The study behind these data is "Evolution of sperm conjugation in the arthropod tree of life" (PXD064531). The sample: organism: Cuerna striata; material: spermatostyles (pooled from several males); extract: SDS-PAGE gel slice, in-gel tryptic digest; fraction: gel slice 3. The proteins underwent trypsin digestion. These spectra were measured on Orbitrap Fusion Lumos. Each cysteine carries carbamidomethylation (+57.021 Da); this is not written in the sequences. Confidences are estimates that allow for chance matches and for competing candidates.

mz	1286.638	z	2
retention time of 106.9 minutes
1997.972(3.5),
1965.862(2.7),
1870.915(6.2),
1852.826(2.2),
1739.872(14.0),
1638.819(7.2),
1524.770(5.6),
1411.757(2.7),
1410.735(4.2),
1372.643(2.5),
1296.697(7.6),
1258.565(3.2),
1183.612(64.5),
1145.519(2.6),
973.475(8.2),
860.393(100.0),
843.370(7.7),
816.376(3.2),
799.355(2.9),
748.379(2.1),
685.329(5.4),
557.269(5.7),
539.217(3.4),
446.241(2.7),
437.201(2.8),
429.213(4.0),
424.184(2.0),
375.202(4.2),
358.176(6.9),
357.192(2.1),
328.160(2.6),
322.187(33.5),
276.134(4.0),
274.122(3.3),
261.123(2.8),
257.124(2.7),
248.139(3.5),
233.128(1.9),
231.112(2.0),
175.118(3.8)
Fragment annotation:
860.39	y6
1183.61	y9
322.19	y2
1739.87	y14
973.48	y7
843.37	y6-NH3
1296.70	y10
1638.82	y13
358.18	b3-NH3
1870.92	y15
557.27	b5-NH3
1524.77	y12
685.33	b6-NH3
375.20	b3
1410.74	y11
276.13	b2
429.21	b4-NH3
175.12	y1
248.14	a2
1258.57	b11-H2O
816.38	b7-NH3
261.12	int. PY
257.12	int. QQ
446.24	b4
328.16	int. AQQ
357.19	b3-H2O
424.18	int. PYY
233.13	int. PY-CO
Top hit: QFVAQQMTNNNLPLIPYYDFR
How sure: high
PTMs: none
Calculated monoisotopic mass: 2571.2580 Da
Intensity explained: 91%
Order not shown by the fragments: Q1-F2, P13-L14, P16-D19